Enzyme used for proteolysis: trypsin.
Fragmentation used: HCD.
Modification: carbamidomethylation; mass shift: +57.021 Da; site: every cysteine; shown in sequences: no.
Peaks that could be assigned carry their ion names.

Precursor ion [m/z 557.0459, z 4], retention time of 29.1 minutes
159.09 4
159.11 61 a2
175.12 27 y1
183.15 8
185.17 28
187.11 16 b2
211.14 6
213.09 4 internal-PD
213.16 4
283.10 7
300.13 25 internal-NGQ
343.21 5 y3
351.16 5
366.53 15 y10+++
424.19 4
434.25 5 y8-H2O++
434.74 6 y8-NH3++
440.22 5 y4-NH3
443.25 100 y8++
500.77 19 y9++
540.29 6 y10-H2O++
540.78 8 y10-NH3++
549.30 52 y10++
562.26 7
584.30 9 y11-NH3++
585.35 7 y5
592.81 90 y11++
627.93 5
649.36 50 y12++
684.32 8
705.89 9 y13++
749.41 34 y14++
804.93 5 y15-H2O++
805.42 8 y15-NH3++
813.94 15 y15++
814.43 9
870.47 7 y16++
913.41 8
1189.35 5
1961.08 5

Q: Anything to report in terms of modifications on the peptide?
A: Negative.

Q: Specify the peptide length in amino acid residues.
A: A total of 21 residues.

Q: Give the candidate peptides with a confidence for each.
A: SVNGQIESLISPDGSRKNPAR
How sure: 0.99
Other contenders: none